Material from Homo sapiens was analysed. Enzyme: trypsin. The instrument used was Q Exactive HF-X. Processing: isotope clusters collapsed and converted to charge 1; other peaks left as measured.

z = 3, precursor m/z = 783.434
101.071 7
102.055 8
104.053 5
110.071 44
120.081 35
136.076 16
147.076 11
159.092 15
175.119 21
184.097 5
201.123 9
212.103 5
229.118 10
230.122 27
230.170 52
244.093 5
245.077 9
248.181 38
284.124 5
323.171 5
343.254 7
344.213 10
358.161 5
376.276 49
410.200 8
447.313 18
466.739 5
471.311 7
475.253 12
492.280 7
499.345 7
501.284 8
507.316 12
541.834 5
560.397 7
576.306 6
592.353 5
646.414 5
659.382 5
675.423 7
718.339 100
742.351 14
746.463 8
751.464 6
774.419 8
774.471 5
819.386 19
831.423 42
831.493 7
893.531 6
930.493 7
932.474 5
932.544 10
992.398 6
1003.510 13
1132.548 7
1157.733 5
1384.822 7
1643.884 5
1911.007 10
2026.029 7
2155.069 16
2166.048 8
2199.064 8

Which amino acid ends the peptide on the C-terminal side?
The residue is lysine (K).

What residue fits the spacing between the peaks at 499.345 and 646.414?
The residue mass of phenylalanine (F) is 147.068, which matches the gap of 147.069.

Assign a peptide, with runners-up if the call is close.
* [TMT6plex]-GVIFGQTSSTFTFADLAK[TMT6plex] | 98%

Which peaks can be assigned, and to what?
230.170 is intact tag, 376.276 is y1, 120.081 is imm. F, 447.313 is y2, 932.544 is b7, 746.463 is y5, 831.493 is b6, 101.071 is imm. Q, 560.397 is y3, 675.423 is y4, 499.345 is b3, 893.531 is y6, 646.414 is b4